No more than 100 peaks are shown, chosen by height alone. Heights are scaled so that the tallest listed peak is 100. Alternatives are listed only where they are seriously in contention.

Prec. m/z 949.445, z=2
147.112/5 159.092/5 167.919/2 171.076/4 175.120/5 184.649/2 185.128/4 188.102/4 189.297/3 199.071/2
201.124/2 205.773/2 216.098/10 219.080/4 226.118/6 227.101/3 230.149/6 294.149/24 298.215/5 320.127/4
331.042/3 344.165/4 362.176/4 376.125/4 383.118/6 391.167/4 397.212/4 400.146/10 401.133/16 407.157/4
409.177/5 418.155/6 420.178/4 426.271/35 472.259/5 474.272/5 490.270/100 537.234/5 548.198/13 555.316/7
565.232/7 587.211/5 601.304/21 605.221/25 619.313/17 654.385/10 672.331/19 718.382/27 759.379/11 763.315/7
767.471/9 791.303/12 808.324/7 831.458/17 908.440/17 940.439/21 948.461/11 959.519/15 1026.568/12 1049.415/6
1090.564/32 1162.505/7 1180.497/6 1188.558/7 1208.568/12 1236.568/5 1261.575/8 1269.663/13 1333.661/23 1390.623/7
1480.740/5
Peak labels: y1 147.112, y2 294.149, y4 490.270, y5 619.313, y6 718.382, y7 831.458, y8 959.519, y9 1090.564, y11 1333.661, y12 1480.740, b2 216.098, b4 418.155, b5 565.232, b7 808.324, b10 1180.497, y2-CH4SO 230.149, y4-CH4SO 426.271, y4-H2O 472.259, y5-CH4SO 555.316, y5-H2O 601.304, y6-CH4SO 654.385, y7-CH4SO 767.471, y9-CH4SO 1026.568, y11-CH4SO 1269.663, b2-NH3 199.071, b4-H2O 400.146, b4-NH3 401.133, b5-NH3 548.198, b6-NH3 605.221, b7-NH3 791.303, b9-H2O 1049.415, b10-H2O 1162.505, b11-H2O 1261.575, b12-H2O 1390.623, a2 188.102, a5 537.234, parent-H2O²⁺ 940.439, int EP 227.101, int PVM[Oxidation] 344.165, int SDFG 407.157, imm. W 159.092
Candidate peptides:
1) QSSDFGWMQIVEPVM[Oxidation]K | high
Explained intensity: 76%
Backbone bonds with an ion: 11 of 15
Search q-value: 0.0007
From protein: Probable alpha,alpha-trehalose-phosphate synthase [UDP-forming] 7 (TPS7, Q9LMI0)
Residues: 669-684
Protein's organism: Arabidopsis thaliana
Observed mass: 1896.875 Da

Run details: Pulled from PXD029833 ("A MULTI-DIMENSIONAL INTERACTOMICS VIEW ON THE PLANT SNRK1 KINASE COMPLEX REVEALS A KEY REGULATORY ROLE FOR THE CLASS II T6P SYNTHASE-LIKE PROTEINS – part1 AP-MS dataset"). Sample source (organism): Arabidopsis thaliana. The sample was digested using trypsin.